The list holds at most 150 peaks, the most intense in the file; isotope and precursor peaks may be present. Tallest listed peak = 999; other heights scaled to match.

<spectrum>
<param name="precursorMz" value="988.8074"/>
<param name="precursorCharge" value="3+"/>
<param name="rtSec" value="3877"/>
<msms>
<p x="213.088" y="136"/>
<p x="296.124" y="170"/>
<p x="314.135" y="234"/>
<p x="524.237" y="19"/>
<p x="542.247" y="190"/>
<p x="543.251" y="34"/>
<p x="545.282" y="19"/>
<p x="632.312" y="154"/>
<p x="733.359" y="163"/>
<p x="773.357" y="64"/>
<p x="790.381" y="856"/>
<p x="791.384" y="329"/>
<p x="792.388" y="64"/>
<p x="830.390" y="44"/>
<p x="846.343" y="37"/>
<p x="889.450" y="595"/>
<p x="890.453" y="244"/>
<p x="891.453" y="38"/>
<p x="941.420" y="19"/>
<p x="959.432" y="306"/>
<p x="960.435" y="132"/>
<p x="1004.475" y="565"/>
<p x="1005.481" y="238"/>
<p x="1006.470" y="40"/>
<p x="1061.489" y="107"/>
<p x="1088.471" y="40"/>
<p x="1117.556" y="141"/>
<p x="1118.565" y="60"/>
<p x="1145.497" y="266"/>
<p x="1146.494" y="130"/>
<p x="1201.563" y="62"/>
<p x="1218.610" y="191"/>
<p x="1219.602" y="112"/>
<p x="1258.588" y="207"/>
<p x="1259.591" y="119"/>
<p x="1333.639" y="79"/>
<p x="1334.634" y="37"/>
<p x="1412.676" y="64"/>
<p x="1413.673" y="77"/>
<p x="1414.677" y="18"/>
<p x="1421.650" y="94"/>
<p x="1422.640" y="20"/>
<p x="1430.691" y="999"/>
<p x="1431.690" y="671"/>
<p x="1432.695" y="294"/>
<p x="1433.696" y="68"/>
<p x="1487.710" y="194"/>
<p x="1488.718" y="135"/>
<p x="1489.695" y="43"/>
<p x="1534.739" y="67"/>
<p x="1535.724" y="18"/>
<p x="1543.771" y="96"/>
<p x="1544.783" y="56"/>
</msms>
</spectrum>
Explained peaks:
y4	545.282
y5	632.312
y6	733.359
y7	790.381
y8	889.450
y9	1004.475
y10	1117.556
y11	1218.610
y12	1333.639
y13	1430.691
y14	1543.771
b8	830.390
b9	959.432
b10	1145.497
b11	1258.588
b12	1421.650
b13	1534.739
y7-NH3	773.357
y13-H2O	1412.676
y13-NH3	1413.673
b9-H2O	941.420
internal PD	213.088
internal PDT-H2O	296.124
internal PDT	314.135
internal PDTID	542.247
internal PDTID iso1	543.251
y7 iso1	791.384
y7 iso2	792.388
y8 iso1	890.453
y8 iso2	891.453
b9 iso1	960.435
y9 iso1	1005.481
y10 iso1	1118.565
b10 iso1	1146.494
b11 iso1	1259.591
y12 iso1	1334.634
y13-NH3 iso1	1414.677
y13 iso1	1431.690
y13 iso2	1432.695
y13 iso3	1433.696
y14 iso1	1544.783
What it could be:
* DALKSGEEEE[+57.0215]LYLPDTIDVGTSNQQR: likely
Neutral mass: 2963.400 Da

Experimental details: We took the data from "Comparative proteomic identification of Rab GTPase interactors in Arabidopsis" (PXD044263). The sample comes from Arabidopsis thaliana. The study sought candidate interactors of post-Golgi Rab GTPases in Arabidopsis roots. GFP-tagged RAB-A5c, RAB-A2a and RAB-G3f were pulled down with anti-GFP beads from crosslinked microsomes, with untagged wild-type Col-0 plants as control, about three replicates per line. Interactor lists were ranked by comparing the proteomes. Conditions of this sample: strain: Col-0; material: roots; treatment: naphthyl acetic acid; dose: 5 µM; time: 3 days after treatment (17 days growth); medium: 0.3x Murashige and Skoog, 1% sucrose, liquid; extract: anti-GFP co-immunoprecipitation of crosslinked microsomes. Protease used: trypsin. Acquired on Q Exactive.